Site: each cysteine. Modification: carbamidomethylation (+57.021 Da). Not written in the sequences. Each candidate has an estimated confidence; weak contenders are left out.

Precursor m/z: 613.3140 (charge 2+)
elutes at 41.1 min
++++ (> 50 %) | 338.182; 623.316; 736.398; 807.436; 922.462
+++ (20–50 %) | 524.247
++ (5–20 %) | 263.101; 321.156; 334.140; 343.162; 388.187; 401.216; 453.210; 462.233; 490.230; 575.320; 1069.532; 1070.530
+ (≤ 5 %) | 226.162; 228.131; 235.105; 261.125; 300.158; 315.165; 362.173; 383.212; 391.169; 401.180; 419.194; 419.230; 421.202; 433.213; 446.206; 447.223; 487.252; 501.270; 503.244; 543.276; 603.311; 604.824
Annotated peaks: [(263.101, "internal-FD"), (300.158, "internal-DAI"), (321.156, "y2-NH3"), (334.140, "internal-FDA"), (338.182, "y2"), (362.173, "internal-VFD"), (401.180, "b4-H2O"), (419.194, "b4"), (447.223, "internal-FDAI"), (453.210, "y3"), (462.233, "a5"), (490.230, "b5"), (524.247, "y4"), (575.320, "a6"), (603.311, "b6"), (623.316, "y5"), (736.398, "y6"), (807.436, "y7"), (922.462, "y8"), (1069.532, "y9"), (1070.530, "y9 M+1")]
Peptide: GVFDAIVADYR
Conf.: near certain
Chemical formula: C56H84N14O17
Theoretical neutral mass: 1224.6139 Da
Matched intensity: 88%
Backbone bonds with an ion: 8 of 10
Organism: Caulobacter vibrioides
Measured neutral mass: 1224.613 Da
Stretches of unproven order: G1-V2, Y10-R11

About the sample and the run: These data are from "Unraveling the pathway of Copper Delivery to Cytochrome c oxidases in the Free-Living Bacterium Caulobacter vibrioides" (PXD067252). The sample was obtained from Caulobacter vibrioides NA1000. Sample details: strain: NA1000; material: whole cells. The digesting enzyme was trypsin. Source instrument: timsTOF Pro.